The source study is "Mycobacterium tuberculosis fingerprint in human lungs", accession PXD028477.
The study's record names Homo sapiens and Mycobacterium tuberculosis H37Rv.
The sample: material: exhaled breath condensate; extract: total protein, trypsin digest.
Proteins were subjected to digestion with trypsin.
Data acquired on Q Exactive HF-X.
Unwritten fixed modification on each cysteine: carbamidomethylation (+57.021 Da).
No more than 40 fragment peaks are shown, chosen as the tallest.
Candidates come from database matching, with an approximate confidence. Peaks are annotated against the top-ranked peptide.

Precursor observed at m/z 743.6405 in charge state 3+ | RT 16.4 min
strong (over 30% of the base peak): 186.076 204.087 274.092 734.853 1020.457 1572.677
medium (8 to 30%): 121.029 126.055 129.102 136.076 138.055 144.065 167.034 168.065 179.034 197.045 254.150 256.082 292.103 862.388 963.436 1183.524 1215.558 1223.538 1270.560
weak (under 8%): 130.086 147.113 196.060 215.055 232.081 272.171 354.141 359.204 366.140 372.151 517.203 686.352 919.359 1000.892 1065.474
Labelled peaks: 272.17 is y2 +PR; 359.20 is y3 +S; 862.39 is y8; 963.44 is y9 +T; 1020.46 is y10 +G; 1183.52 is y11 +Y; 1270.56 is y12 +S; 372.15 is b5-H2O; 138.06 is HexNAc fragment oxonium; 144.07 is HexNAc fragment oxonium; 168.07 is HexNAc-2H2O oxonium; 186.08 is HexNAc-H2O oxonium; 204.09 is HexNAc oxonium; 274.09 is NeuAc-H2O oxonium; 292.10 is NeuAc oxonium; 366.14 is HexHexNAc oxonium; 1572.68 is Y0; 136.08 is Imm-Y
Best candidate: GGSTSYGTGSETESPR and O-linked sugar of composition HexNAc1Hex1NeuAc1 (+656.228 Da), position not fixed by the fragments (90%)
Measured neutral mass: 2227.900 Da